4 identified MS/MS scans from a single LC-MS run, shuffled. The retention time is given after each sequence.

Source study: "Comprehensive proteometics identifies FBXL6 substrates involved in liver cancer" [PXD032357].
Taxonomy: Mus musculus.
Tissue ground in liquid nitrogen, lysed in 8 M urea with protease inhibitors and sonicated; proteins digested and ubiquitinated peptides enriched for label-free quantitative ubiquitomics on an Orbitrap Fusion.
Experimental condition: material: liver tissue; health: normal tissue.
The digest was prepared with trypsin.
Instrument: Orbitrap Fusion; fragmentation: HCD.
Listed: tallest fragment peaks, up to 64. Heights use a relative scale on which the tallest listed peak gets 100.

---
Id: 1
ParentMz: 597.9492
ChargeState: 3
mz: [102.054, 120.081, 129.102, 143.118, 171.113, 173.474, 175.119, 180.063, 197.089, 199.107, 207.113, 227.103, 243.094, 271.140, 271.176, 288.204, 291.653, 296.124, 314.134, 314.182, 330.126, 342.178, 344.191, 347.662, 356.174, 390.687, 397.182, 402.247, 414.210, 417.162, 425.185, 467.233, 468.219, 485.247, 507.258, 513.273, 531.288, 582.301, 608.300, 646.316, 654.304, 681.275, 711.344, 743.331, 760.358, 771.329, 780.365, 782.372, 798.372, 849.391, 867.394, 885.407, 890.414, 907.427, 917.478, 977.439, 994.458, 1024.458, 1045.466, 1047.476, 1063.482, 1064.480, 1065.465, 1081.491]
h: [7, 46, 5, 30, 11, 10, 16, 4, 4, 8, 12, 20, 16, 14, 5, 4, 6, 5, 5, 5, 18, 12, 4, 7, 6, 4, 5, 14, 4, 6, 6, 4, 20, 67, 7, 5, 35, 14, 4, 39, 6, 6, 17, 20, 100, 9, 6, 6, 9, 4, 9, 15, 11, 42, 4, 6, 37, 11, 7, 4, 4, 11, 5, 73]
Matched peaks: [(102.054, "imm E"), (120.081, "imm F"), (175.119, "y(1)+"), (199.107, "int(PE-CO)"), (227.103, "int(PE)"), (271.176, "y(2)-NH3+"), (288.204, "y(2)+"), (291.653, "b(5)++"), (296.124, "int(PES-H2O)"), (314.134, "int(PES)"), (314.182, "b(2)+"), (347.662, "b(6)-NH3++"), (356.174, "b(6)++"), (390.687, "b(7)-H2O++"), (402.247, "y(3)+"), (414.210, "int(K(+114.04)GN)"), (467.233, "b(4)-H2O+"), (468.219, "b(4)-NH3+"), (485.247, "b(4)+"), (513.273, "y(4)-H2O+"), (531.288, "y(4)+"), (582.301, "b(5)+"), (646.316, "y(5)+"), (711.344, "b(6)+"), (743.331, "y(6)-NH3+"), (760.358, "y(6)+"), (780.365, "b(7)-H2O+"), (798.372, "b(7)+"), (867.394, "b(8)-H2O+"), (885.407, "b(8)+"), (907.427, "y(7)+"), (977.439, "y(8)-NH3+"), (994.458, "y(8)+"), (1063.482, "y(9)-H2O+"), (1081.491, "y(9)+")]
Ranked matches:
  AK(+114.04)GNPESSFNDENLR - very high
Recorded at 10.8 min

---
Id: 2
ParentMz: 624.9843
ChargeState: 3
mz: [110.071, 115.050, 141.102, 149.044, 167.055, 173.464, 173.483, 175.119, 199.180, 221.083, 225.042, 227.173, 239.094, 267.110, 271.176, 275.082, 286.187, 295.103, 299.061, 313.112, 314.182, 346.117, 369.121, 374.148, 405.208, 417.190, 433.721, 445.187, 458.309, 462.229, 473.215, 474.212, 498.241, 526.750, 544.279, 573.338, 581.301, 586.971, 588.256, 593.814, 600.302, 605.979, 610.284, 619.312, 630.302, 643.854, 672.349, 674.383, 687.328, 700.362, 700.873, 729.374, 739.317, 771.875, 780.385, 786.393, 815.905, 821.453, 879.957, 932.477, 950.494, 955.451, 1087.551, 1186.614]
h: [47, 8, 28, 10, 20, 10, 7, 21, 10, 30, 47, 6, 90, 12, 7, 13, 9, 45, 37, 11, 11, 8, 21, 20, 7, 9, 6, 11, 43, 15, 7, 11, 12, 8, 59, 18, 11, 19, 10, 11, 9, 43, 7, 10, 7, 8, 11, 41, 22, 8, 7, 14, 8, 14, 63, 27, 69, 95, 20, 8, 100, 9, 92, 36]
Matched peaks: [(110.071, "imm H"), (175.119, "y(1)+"), (267.110, "int(HE)"), (271.176, "y(2)-NH3+"), (275.082, "int(C(+57.02)N)"), (286.187, "a(2)+"), (314.182, "b(2)+"), (346.117, "int(AC(+57.02)N)"), (374.148, "int(C(+57.02)NV)"), (445.187, "int(AC(+57.02)NV)"), (458.309, "y(4)+"), (462.229, "b(7)++"), (473.215, "int(C(+57.02)NVV)"), (474.212, "b(3)+"), (526.750, "b(8)++"), (544.279, "y(9)++"), (573.338, "y(5)+"), (588.256, "b(4)+"), (593.814, "y(10)++"), (619.312, "precursor-NH3+++"), (674.383, "y(6)+"), (687.328, "b(5)+"), (771.875, "y(13)-NH3++"), (780.385, "y(13)++"), (786.393, "b(6)+"), (815.905, "y(14)++"), (821.453, "y(7)+"), (932.477, "y(8)-H2O+"), (950.494, "y(8)+"), (1087.551, "y(9)+"), (1186.614, "y(10)+")]
Ranked matches:
  K(+114.04)AC(+57.02)NVVHEFTDAVIR - very high
Recorded at 25.2 min

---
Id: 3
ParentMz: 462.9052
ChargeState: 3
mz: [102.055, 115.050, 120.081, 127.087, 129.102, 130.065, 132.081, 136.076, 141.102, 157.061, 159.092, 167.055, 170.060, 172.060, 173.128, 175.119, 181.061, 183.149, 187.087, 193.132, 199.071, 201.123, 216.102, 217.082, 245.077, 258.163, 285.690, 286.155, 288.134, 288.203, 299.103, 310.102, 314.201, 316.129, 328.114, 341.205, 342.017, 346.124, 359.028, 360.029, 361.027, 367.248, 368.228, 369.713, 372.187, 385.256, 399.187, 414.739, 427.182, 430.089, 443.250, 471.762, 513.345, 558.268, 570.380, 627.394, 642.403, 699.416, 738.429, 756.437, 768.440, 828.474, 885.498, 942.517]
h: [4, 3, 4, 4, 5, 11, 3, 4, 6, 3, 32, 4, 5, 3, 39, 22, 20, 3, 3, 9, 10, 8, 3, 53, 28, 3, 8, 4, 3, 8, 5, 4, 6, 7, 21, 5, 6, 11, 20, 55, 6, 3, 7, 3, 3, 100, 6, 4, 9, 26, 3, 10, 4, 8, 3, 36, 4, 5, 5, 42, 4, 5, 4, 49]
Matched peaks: [(102.055, "imm E"), (159.092, "imm W"), (173.128, "int(TV-CO)"), (175.119, "y(1)+"), (193.132, "y(3)++"), (201.123, "int(TV)"), (217.082, "a(2)+"), (245.077, "b(2)+"), (286.155, "int(VW)"), (288.134, "int(WE-CO)"), (288.203, "y(2)+"), (314.201, "y(4)++"), (316.129, "int(WE)"), (328.114, "b(3)-H2O+"), (346.124, "b(3)+"), (367.248, "y(3)-H2O+"), (368.228, "y(3)-NH3+"), (369.713, "y(5)-H2O++"), (372.187, "int(EK(+114.04))"), (385.256, "y(3)+"), (427.182, "b(4)-H2O+"), (471.762, "y(6)++"), (558.268, "int(WEK(+114.04))"), (627.394, "y(4)+"), (738.429, "y(5)-H2O+"), (756.437, "y(5)+"), (942.517, "y(6)+")]
Ranked matches:
  DETVWEK(+114.04)PLR - very high
Recorded at 17.9 min

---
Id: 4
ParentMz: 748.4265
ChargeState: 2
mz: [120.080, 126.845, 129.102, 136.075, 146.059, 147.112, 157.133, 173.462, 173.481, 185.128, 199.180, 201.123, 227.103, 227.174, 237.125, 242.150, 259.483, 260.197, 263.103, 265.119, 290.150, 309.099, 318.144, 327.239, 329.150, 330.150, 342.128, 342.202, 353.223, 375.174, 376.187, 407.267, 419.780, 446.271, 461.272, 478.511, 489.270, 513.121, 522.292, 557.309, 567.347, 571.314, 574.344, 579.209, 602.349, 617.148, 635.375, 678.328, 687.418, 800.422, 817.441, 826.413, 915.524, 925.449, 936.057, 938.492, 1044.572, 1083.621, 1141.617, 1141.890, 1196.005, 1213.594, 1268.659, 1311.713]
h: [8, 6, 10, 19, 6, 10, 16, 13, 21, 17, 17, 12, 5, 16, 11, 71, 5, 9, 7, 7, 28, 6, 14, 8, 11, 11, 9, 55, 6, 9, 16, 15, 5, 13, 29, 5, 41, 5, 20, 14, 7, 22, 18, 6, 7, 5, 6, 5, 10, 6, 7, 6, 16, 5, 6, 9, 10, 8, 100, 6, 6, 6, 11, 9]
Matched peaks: [(129.102, "y(1)-H2O+"), (147.112, "y(1)+"), (157.133, "a(2)+"), (185.128, "b(2)+"), (242.150, "b(3)+"), (342.128, "int(PED)"), (342.202, "int(DLI)"), (446.271, "y(3)+"), (557.309, "y(4)-NH3+"), (571.314, "y(9)++"), (687.418, "y(5)+"), (915.524, "y(7)+"), (1044.572, "y(8)+"), (1141.617, "y(9)+"), (1311.713, "y(11)+")]
Ranked matches:
  AIGLPEDLIQK(+114.04)GK - very high
Recorded at 26.7 min